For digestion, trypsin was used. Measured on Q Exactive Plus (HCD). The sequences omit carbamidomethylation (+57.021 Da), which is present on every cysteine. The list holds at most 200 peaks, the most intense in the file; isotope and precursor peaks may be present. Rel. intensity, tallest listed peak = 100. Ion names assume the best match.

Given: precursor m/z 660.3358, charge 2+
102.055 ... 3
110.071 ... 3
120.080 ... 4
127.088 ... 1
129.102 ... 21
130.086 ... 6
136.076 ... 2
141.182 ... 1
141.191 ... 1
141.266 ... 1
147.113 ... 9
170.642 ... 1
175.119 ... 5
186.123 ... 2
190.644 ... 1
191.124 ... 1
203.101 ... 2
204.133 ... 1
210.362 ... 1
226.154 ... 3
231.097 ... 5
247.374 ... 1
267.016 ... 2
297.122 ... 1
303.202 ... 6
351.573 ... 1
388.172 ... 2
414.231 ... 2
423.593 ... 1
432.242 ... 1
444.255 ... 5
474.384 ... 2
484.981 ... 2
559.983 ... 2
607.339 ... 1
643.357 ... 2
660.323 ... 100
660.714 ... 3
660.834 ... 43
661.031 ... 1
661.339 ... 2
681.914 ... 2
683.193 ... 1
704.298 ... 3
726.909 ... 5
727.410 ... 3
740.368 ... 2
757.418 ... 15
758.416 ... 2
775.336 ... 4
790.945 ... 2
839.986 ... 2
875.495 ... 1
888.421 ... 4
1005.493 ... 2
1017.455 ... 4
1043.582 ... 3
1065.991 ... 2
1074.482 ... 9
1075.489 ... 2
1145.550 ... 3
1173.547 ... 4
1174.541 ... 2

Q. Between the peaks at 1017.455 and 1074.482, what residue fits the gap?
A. The residue mass of glycine (G) is 57.021, which matches the gap of 57.027.

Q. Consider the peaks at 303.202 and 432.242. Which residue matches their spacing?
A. The gap equals 129.040 and corresponds to glutamate (E), which has a residue mass of 129.043.

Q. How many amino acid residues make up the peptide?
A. 12 residues.

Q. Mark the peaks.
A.
- y1+ +K, 147.113
- y3+ +GV, 303.202
- y4+ +E, 432.242
- y9+, 1005.493
- b6+, 704.298
- b7+ +A, 775.336
- b7++, 388.172
- b8+ +L, 888.421
- b9+ +E, 1017.455
- b10+ +G, 1074.482
- b11+ +V, 1173.547
- y1-H2O+, 129.102
- y1-NH3+, 130.086
- y4-H2O+, 414.231
- a11+, 1145.550
- Imm-E, 102.055
- b10+ isotope, 1075.489
- b11+ isotope, 1174.541

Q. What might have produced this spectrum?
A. SRAEMEALEGVK
Confidence in the match: 99%